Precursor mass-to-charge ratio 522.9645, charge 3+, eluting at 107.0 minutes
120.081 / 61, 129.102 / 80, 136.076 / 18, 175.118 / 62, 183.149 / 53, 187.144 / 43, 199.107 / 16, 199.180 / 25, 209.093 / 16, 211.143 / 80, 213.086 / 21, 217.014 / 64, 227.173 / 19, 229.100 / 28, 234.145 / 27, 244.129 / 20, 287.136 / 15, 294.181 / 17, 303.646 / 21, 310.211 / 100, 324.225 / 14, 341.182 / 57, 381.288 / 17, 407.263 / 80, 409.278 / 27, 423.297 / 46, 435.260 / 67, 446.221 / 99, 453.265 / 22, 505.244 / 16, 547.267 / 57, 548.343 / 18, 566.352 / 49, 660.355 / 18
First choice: EPIIIPMILTPDKS (0.90)
Modified residues: none
Calculated mass: 1565.8739 Da
Precursor mass error: -1.4 ppm
Matched intensity: 33%
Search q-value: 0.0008
Species: Streptococcus mutans
Observed mass: 1565.872 Da
Stretches of unproven order: E1-I4, P6-I8, P11-D12, K13-S14
Peak annotations:
446.221 → y(4)
435.260 → b(4)-H2O
547.267 → y(5)
341.182 → int(PDK)
566.352 → b(5)
234.145 → y(2)
453.265 → b(4)
660.355 → y(6)
548.343 → b(5)-H2O
209.093 → b(2)-H2O
199.107 → a(2)
324.225 → int(PII)

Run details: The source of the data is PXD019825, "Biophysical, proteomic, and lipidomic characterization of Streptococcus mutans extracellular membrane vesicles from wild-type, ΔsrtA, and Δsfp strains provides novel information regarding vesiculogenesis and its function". The material is from Streptococcus mutans serotype C. The sample: material: cytoplasmic membrane; medium: Terleckyj defined medium; genotype: srtA deletion. Peptides were generated by digestion with trypsin. MS used: Q Exactive HF.